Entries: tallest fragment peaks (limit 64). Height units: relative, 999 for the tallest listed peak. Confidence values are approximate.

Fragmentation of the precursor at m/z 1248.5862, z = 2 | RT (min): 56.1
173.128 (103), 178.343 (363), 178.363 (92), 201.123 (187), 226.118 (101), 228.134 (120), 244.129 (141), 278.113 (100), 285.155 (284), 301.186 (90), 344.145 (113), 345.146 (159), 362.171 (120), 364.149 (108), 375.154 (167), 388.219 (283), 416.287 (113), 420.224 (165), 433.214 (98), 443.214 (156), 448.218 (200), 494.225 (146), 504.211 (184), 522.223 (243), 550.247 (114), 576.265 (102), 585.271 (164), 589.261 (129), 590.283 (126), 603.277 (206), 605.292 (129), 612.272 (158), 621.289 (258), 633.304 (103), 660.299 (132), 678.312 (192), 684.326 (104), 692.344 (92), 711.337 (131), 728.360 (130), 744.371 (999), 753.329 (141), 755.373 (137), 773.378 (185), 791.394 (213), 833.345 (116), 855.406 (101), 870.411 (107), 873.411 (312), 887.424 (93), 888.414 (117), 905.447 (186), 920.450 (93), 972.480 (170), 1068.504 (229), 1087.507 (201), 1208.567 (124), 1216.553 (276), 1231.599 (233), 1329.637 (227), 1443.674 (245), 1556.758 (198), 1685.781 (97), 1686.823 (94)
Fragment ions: 744.371 [y(7)] | 873.411 [y(8)] | 388.219 [y(4)] | 1216.553 [y(11)] | 1443.674 [y(13)] | 1329.637 [y(12)] | 1087.507 [y(10)] | 1556.758 [y(14)] | 201.123 [b(2)] | 972.480 [y(9)] | 244.129 [internal-VSG] | 344.145 [internal-EDV] | 173.128 [a(2)] | 855.406 [y(8)-18] | 226.118 [internal-VSG-18] | 301.186 [y(3)]
Call: TVYSSC(cam)LELNLEDVEPC(cam)VSGPK
Estimated probability: 99%
Competing matches: none
Elemental formula: C106H170N26O39S2
Theoretical neutral mass: 2495.1560 Da
Intensity explained: 34%
Backbone bonds with an ion: 11 of 21
Taxon: Arabidopsis thaliana
Observed mass: 2495.158 Da
Residues the ladder does not order: T1-V2, Y3-E8, P16-V18, G20-K22

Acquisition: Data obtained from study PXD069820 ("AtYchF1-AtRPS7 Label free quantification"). Species sampled: Arabidopsis thaliana. Total protein from 11-day-old whole seedlings, chloroform-methanol precipitation, urea lysis, DTT/iodoacetamide, overnight tryptic digestion, C18 desalting; label-free LC-MS/MS on an Orbitrap Fusion Lumos. Sample conditions: material: whole seedlings; time: 11 days old. Proteolysis was carried out with trypsin. Setup: Orbitrap Fusion Lumos, HCD.